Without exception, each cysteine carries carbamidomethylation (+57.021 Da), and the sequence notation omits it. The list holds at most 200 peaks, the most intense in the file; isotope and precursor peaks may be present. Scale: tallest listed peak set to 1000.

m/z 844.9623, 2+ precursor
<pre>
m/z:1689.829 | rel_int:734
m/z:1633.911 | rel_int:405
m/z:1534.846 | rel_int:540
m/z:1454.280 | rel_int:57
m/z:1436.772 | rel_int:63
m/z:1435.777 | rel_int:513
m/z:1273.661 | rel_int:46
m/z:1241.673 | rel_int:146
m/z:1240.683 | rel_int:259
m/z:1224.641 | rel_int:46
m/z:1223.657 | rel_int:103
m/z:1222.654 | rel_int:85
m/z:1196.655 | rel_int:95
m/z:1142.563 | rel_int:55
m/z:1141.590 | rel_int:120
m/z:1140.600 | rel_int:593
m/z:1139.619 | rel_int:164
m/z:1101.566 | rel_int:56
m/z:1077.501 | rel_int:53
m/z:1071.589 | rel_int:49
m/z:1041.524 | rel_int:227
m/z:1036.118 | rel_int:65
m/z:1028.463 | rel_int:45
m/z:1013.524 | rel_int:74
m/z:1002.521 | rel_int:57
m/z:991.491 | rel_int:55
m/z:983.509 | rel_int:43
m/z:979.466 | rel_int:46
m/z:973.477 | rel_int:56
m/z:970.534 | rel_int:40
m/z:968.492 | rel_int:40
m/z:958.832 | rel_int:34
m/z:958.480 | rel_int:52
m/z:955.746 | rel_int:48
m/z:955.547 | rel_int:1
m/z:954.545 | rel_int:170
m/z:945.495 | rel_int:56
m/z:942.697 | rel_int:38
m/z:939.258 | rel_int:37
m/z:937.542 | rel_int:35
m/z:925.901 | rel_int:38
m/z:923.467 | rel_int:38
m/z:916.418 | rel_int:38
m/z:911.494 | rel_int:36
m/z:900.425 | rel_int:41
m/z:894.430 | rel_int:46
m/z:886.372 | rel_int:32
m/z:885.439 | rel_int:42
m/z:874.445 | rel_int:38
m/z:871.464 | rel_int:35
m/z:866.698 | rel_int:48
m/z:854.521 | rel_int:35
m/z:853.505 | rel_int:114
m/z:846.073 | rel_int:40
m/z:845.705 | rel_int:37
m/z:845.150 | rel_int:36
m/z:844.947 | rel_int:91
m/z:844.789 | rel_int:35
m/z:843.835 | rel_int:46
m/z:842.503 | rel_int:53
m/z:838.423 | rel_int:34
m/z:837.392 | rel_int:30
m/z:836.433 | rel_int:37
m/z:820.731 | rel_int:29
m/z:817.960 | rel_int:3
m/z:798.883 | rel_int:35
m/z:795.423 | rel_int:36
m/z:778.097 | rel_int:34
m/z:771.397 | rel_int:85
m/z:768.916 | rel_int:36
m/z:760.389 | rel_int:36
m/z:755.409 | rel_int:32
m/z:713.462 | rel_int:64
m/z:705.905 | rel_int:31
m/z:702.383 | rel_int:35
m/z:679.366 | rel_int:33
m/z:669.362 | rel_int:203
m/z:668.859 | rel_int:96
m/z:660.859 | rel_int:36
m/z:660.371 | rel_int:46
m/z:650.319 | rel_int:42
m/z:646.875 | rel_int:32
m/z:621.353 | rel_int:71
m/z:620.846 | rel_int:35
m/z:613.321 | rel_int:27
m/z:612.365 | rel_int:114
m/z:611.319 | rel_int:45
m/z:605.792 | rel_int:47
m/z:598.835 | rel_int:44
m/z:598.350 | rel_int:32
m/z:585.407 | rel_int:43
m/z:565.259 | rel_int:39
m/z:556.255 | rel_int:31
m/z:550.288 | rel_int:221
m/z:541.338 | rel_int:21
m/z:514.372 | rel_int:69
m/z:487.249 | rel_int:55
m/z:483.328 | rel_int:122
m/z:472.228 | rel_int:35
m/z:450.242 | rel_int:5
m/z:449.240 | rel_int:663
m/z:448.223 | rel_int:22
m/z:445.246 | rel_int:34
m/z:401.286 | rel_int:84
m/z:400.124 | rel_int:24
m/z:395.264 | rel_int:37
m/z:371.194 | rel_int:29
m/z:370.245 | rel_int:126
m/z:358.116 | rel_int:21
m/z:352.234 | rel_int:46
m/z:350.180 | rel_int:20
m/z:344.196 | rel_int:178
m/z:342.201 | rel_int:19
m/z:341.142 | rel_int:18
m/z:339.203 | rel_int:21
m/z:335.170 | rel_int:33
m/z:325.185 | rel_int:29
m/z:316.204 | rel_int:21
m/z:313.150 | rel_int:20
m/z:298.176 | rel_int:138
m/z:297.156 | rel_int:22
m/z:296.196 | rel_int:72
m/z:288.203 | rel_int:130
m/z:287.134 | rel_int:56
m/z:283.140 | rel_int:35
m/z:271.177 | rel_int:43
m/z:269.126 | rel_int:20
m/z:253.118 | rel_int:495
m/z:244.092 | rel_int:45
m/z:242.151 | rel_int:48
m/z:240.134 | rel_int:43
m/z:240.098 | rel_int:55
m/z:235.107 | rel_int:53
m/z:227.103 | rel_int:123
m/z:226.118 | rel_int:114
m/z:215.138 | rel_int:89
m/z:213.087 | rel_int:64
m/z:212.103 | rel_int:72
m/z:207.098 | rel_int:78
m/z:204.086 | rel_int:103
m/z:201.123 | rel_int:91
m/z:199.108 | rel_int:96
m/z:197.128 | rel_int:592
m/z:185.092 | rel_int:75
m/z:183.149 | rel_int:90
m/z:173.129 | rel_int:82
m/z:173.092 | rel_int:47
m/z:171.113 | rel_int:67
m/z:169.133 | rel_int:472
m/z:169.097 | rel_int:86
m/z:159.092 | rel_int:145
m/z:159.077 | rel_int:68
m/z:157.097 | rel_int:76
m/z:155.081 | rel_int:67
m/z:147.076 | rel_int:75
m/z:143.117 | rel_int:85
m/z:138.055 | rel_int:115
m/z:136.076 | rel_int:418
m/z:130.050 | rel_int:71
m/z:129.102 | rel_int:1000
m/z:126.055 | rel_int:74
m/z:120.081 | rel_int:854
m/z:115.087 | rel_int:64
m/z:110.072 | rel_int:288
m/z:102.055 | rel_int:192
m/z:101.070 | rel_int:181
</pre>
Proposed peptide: AAKVLEQLTGQTPVFS
Confidence: 0.99
Modified residues: none
Chemical formula: C76H125N19O24
Monoisotopic mass: 1687.9145 Da
Error: -2.6 ppm
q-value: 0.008
Source protein: Large ribosomal subunit protein uL5 (Rpl11, Q9CXW4)
Protein positions: 36-51
Precursor neutral mass: 1687.910 Da
Labelled peaks:
253.118 y2
449.240 y4
550.288 y5
271.177 b3
370.245 b4
483.328 b5
612.365 b6
853.505 b8
954.545 b9
1139.619 b11
1240.683 b12
620.846 b12^2
669.362 b13^2
235.107 y2-H2O
352.234 b4-H2O
937.542 b9-NH3
1222.654 b12-H2O
1223.657 b12-NH3
660.371 b13-H2O^2
660.859 b13-NH3^2
115.087 a2
836.433 precursor-NH3^2
269.126 internal-TGQ-H2O
287.134 internal-TGQ
298.176 internal-TPV
342.201 internal-VLE
344.196 internal-PVF
371.194 internal-LEQ
445.246 internal-TPVF
101.070 immonium Q
102.055 immonium E
120.081 immonium F
450.242 y4 13C
955.547 b9 13C

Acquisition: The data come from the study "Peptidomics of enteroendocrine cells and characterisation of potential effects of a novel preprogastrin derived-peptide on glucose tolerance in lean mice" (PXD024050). Source organism: Mus musculus. These are peptides measured without any protease digest. Acquisition instrument: Q Exactive.